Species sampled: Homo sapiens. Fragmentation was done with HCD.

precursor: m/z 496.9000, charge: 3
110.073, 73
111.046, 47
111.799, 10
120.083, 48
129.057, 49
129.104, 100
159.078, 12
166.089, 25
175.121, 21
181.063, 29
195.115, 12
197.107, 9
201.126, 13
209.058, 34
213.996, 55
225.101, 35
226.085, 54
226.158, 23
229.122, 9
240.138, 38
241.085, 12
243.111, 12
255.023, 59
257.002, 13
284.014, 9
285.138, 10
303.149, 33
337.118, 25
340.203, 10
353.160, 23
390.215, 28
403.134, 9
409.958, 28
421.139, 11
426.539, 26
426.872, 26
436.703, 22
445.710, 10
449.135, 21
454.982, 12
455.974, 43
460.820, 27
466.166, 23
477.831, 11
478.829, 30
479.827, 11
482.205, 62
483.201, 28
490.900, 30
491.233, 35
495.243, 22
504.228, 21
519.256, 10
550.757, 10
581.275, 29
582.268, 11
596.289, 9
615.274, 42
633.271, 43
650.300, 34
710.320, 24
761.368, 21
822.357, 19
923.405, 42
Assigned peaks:
  110.073 imm H
  482.205 b4-18
  226.085 b2-17
  120.083 imm F
  633.271 y5
  491.233 prec-18^3+ 13C
  225.101 b2-18
  303.149 y2
  490.900 prec-18^3+
  581.275 b5-18
  166.089 y1
  710.320 b6-18
  353.160 b3-18
  436.703 y7-18^2+
  495.243 y8^2+
  761.368 y6
  504.228 y4
  243.111 b2
  445.710 y7^2+
  550.757 y9-18^2+
  285.138 y2-18
Best match: QNQEVEKENSHF
Confidence in the match: high, 99%
Mods: none; Monoisotopic mass: 1487.6641 Da; Precursor error: +9.4 ppm; Intensity explained: 37%; Bond coverage: 8 of 11; Protein: Tubulin-specific chaperone C (TBCC, Q15814); Species: Homo sapiens; Observed mass: 1487.678 Da